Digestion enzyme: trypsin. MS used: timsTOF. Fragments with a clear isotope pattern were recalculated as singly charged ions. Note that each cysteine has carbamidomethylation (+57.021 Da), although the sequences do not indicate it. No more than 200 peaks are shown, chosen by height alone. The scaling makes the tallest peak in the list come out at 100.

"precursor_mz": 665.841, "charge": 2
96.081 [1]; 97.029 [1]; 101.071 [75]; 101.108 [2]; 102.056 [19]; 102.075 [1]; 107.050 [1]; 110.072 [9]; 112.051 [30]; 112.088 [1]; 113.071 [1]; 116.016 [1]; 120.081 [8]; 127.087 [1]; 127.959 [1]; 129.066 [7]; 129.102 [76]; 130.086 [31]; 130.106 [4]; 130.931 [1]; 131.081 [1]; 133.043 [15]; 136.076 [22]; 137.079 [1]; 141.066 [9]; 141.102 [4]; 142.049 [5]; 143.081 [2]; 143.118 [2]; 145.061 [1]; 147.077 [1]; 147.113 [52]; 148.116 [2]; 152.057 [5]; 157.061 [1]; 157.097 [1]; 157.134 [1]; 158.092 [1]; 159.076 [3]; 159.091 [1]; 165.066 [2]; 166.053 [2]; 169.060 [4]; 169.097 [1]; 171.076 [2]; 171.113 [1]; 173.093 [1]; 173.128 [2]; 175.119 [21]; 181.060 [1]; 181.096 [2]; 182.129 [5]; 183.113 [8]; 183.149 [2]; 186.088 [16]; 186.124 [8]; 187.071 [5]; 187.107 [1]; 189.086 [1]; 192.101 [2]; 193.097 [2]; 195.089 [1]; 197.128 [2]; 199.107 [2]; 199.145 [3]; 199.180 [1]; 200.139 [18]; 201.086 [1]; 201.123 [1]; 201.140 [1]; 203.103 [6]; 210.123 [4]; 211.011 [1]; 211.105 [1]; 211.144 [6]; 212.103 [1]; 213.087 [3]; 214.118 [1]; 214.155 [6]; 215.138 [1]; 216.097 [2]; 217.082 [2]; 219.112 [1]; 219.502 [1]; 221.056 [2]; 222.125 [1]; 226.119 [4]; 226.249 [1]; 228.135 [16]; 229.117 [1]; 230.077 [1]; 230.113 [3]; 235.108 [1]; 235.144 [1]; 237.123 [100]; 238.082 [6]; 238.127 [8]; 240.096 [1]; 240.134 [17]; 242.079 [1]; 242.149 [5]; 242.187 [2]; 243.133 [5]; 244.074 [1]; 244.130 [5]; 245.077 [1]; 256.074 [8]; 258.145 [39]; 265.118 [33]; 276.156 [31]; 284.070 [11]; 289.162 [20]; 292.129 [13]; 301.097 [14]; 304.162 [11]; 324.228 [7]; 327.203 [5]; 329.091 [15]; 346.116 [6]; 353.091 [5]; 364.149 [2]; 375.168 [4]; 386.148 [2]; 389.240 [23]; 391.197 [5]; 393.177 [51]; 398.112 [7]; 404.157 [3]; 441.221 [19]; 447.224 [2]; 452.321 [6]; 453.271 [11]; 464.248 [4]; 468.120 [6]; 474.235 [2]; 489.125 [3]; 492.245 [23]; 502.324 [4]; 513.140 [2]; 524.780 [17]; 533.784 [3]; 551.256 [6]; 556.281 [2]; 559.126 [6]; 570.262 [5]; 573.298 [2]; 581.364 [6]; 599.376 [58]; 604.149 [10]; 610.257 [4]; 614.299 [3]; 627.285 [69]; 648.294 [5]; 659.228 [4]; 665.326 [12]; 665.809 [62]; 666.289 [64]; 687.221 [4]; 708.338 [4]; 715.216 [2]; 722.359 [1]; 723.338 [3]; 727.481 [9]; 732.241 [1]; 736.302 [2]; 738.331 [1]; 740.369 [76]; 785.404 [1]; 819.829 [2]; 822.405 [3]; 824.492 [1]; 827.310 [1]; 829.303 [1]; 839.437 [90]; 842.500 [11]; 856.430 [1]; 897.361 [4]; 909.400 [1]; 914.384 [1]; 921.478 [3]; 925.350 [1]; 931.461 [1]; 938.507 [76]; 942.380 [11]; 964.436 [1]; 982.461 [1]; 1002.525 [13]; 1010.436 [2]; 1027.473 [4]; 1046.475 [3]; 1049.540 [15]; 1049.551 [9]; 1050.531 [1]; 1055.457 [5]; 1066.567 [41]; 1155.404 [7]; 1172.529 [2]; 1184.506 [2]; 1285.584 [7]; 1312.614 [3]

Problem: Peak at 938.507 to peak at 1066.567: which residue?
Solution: Observed difference: 128.060. Matching residue: glutamine (Q). Residue mass: 128.059.

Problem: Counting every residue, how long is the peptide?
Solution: 11 residues in total.

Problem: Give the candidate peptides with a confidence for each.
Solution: TYQVVLGEHER
Chance of being right: 99%

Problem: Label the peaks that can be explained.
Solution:
101.071,imm. Q
102.056,imm. E
102.075,imm. Q isotope
110.072,imm. H
112.088,imm. R-NH3
136.076,imm. Y
137.079,imm. Y isotope
143.118,internal LG-CO
158.092,y1-NH3
159.076,internal GE-CO
169.060,internal GE-H2O
171.113,internal LG
175.119,y1
187.071,internal GE
199.145,internal VV
200.139,internal QV-CO
228.135,internal QV
237.123,a2
238.127,a2 isotope
265.118,b2
292.129,internal YQ
304.162,y2
327.203,internal QVV
375.168,b3-H2O
391.197,internal YQV
393.177,b3
441.221,y3
464.248,a4
474.235,b4-H2O
492.245,b4
524.780,y9-H2O 2+
533.784,y9 2+
570.262,y4
573.298,b5-H2O
610.257,y5-NH3
627.285,y5
722.359,y6-H2O
723.338,y6-NH3
740.369,y6
822.405,y7-NH3
839.437,y7
921.478,y8-NH3
938.507,y8
1049.540,y9-NH3
1066.567,y9

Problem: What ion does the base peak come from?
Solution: At m/z 237.123: a2, corresponding to the first 2 residues (TY), charge 1+, minus CO.